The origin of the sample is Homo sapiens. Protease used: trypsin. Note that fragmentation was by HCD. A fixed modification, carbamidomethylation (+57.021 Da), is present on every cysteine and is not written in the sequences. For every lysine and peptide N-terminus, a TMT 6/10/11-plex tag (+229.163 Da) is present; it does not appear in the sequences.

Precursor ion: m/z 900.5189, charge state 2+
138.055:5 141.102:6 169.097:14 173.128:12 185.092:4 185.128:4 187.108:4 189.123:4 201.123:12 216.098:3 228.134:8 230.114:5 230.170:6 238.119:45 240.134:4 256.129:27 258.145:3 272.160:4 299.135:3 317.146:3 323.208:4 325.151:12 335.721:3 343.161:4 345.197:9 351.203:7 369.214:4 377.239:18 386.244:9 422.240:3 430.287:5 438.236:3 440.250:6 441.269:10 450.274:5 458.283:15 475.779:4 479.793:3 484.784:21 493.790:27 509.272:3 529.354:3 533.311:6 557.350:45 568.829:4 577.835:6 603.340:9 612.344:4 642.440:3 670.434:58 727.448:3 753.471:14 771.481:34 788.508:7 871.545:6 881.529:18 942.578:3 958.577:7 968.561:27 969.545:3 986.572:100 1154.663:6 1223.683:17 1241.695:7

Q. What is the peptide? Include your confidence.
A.
1. DIVLTQSPASLAVSLG | almost certain

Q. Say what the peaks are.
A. internal-PA-CO 141.102, internal-PA 169.097, internal-SL-CO 173.128, internal-SP 185.092, internal-LA 185.128, internal-VS 187.108, y(2) 189.123, internal-SL 201.123, internal-QS 216.098, internal-TQ 230.114, whole tag 230.170, internal-SPA-H2O 238.119, internal-SPA 256.129, y(3)-H2O 258.145, internal-ASL 272.160, internal-TQS-H2O 299.135, internal-TQS 317.146, internal-SPAS 343.161, b(1) 345.197, internal-PASL 369.214, a(2) 430.287, internal-PASLA 440.250, b(2) 458.283, a(3) 529.354, b(3) 557.350, a(4) 642.440, b(4) 670.434, b(5)-H2O 753.471, b(5) 771.481, b(6)-H2O 881.529, a(7) 958.577, b(7)-H2O 968.561, b(7)-NH3 969.545, b(7) 986.572, b(9) 1154.663, b(10)-H2O 1223.683, b(10) 1241.695

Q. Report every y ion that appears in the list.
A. y2.

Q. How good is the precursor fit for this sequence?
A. By calculation the m/z is 900.5194, which means an error of -0.6 ppm.

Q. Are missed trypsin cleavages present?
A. None present.

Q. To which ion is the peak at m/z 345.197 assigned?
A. That's b(1) at m/z 345.197, in other words the first residue (D), charge 1+.